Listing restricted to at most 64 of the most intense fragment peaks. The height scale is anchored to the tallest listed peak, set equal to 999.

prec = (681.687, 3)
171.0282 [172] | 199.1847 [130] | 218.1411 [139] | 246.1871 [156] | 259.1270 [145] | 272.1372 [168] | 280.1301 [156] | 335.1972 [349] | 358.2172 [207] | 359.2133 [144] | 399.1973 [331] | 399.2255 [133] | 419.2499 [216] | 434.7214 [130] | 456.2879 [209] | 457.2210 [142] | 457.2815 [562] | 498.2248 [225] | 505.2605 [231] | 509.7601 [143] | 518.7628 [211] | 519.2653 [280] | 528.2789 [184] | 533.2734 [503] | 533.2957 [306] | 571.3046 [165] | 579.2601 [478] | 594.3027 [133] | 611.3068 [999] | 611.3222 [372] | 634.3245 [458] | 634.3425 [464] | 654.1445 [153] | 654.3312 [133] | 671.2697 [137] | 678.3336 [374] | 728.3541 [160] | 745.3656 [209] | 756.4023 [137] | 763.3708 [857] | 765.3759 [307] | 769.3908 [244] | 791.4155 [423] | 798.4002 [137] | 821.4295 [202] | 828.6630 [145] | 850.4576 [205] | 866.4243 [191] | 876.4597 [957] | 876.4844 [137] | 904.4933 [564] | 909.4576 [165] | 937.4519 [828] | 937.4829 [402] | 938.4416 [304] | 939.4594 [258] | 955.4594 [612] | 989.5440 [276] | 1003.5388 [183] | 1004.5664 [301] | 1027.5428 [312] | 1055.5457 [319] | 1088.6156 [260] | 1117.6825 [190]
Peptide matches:
  RDPELWASVLLETNPFR	0.99
Modified residues: none | Theoretical neutral mass: 2042.0585 Da | Matched intensity: 37% | Cleavages seen: 11 of 16 | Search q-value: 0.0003 | Neutral mass: 2042.039 Da
Peak labels: 533.27 (y4); 634.32 (y5); 763.37 (y6); 876.46 (y7); 989.54 (y8); 1088.62 (y9); 272.14 (b2); 498.22 (b4); 611.32 (b5); 399.20 (b6++); 434.72 (b7++); 955.46 (b8); 745.37 (y6-H2O); 937.45 (b8-H2O); 938.44 (b8-NH3); 518.76 (b9-H2O++); 519.27 (b9-NH3++)

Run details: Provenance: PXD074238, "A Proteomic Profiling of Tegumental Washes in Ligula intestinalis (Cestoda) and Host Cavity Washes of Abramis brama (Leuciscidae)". The sample: extract: PBS wash with protease inhibitors. The sample was digested using trypsin. Source instrument: timsTOF Pro.